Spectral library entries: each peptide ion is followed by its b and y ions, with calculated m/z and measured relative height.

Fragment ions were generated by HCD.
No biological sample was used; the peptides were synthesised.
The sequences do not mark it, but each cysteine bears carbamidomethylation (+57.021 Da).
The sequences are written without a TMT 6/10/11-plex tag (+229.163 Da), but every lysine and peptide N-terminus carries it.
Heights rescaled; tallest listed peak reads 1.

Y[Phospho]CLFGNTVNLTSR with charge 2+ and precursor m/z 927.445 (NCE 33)
{175.119, 1.000} y1
{262.151, 0.330} y2
{363.199, 0.420} y3
{473.200, 0.970} b1
{476.283, 0.400} y4
{590.326, 0.570} y5
{633.231, 0.430} b2
{689.394, 0.230} y6
{746.315, 0.880} b3
{790.442, 0.340} y7
{893.383, 0.680} b4
{904.485, 0.360} y8
{950.404, 0.270} b5
{961.506, 0.820} y9
{1064.447, 0.360} b6
{1108.575, 0.750} y10
{1221.659, 0.280} y11
{1264.563, 0.210} b8
{1378.606, 0.350} b9
{1381.689, 0.420} y12

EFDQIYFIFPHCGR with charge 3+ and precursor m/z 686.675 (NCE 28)
{175.119, 0.030} y1
{232.140, 0.020} y2
{265.119, 0.130} y4++
{313.645, 0.340} y5++
{359.213, 0.010} b1
{387.179, 0.260} y6++
{392.171, 0.060} y3
{443.721, 0.060} y7++
{506.281, 0.030} b2
{517.255, 0.090} y8++
{529.230, 0.080} y4
{598.787, 0.090} y9++
{621.308, 0.100} b3
{626.283, 1.000} y5
{749.367, 0.460} b4
{773.351, 0.580} y6
{862.451, 0.530} b5
{886.435, 0.230} y7
{1025.514, 0.270} b6
{1033.504, 0.180} y8
{1172.583, 0.160} b7
{1196.567, 0.060} y9
{1285.667, 0.060} b8
{1432.735, 0.020} b9

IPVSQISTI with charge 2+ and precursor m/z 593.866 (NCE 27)
{233.150, 0.500} y2
{539.375, 0.250} b3
{754.466, 1.000} b5
{867.550, 0.500} b6
{954.582, 0.250} b7

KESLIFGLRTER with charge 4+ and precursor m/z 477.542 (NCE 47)
{175.119, 1.000} y1
{294.218, 0.140} b1++
{304.162, 0.080} y2
{358.739, 0.420} b2++
{402.255, 0.800} b3++
{405.209, 0.200} y3
{439.746, 0.040} y7++
{458.797, 0.420} b4++
{496.288, 0.020} y8++
{515.339, 0.120} b5++
{552.830, 0.020} y9++
{587.428, 0.030} b1
{588.873, 0.030} b6++
{596.346, 0.030} y10++
{617.384, 0.040} b7++
{660.867, 0.030} y11++
{674.394, 0.010} y5
{803.503, 0.020} b3
{878.484, 0.020} y7
{916.587, 0.020} b4
{991.568, 0.020} y8
{1104.652, 0.010} y9

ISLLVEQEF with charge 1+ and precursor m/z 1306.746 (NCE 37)
{166.086, 0.030} y1
{343.254, 0.310} b1
{430.286, 0.730} b2
{543.370, 0.970} b3
{656.454, 1.000} b4
{755.523, 0.350} b5
{884.565, 0.260} b6
{1012.624, 0.080} b7
{1141.667, 0.030} b8

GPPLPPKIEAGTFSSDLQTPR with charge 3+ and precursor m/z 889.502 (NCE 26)
{175.119, 0.058} y1
{272.172, 0.174} y2
{287.192, 0.477} b1
{373.219, 0.058} y3
{384.244, 0.081} b2
{573.376, 0.244} b7++
{594.381, 0.453} b4
{614.362, 1.000} y5
{629.918, 0.419} b8++
{694.439, 0.698} b9++
{729.958, 0.337} b10++
{758.469, 0.116} b11++
{882.527, 0.233} b13++
{903.453, 0.070} y8
{926.043, 0.058} b14++
{1027.072, 0.896} b16++
{1037.062, 0.488} y17++
{1050.521, 0.081} y9
{1083.614, 0.070} b17++
{1190.657, 0.221} y20++
{1198.167, 0.070} b19++
{1208.591, 0.058} y11
{1279.628, 0.105} y12

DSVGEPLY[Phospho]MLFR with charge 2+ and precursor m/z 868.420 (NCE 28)
{175.119, 0.320} y1
{322.187, 0.150} y2
{345.197, 0.680} b1
{432.229, 0.260} b2
{435.271, 0.110} y3
{531.298, 0.590} b3
{588.319, 0.240} b4
{717.362, 1.000} b5
{927.498, 0.120} b7
{1019.478, 0.790} y7
{1205.542, 0.360} y9
{1301.569, 0.100} b9
{1391.643, 0.230} y11
{1561.721, 0.150} b11

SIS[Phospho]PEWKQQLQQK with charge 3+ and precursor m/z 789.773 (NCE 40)
{317.202, 0.770} b1
{376.276, 1.000} y1
{430.286, 0.400} b2
{504.334, 0.360} y2
{632.393, 0.310} y3
{679.930, 0.120} y7++
{745.477, 0.380} y4
{772.969, 0.150} y8++
{873.536, 0.190} y5
{886.017, 0.280} y10++
{1001.594, 0.140} y6